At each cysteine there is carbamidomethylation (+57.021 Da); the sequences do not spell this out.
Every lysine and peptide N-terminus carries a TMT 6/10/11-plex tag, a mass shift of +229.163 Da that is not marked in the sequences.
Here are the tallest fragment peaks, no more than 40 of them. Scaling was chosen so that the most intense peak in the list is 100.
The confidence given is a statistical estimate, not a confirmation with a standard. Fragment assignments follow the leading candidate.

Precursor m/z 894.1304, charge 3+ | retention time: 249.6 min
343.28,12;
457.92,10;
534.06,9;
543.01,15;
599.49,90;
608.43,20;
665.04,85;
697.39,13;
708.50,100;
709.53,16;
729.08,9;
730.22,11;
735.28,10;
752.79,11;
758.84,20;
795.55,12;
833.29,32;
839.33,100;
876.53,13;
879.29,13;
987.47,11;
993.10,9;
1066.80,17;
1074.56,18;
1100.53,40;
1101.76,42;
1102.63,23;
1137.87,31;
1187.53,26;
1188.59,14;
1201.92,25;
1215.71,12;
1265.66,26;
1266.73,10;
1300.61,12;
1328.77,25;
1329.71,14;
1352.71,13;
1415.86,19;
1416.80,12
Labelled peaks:
ion	m/z
b12^2	708.50
b11^2	665.04
b20^2	1101.76
b21^2	1137.87
y12	1265.66
b11	1328.77
b22^2	1201.92
b10^2	608.43
b12	1415.86
b19^2	1066.80
b11+i	1329.71
b5	697.39
y13	1352.71
b1	343.28
b10	1215.71
b12+i	1416.80
y12+i	1266.73
b7^2	457.92
b18^2	993.10
Best match: LPSGIGCSTILSPEGSAQFAAQIF (prob. 0.90)
Mods: only the fixed ones
Error: -3.3 ppm
Backbone bonds with an ion: 11 of 23
Order not shown by the fragments: P2-I5, G6-C7, S8-I10, P13-Q18, I23-F24

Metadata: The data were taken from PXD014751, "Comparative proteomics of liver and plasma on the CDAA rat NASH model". The sample was sourced from Rattus norvegicus. Recorded for this sample: strain: Han Wistar (RjHan:WI); time: 12 weeks on diet; diet: CDAA and CSAA animals mixed in one TMT plex. The digestion used trypsin. Instrument: Orbitrap Fusion Lumos; fragmentation: CID. Fragment tolerance: 0.5 m/z.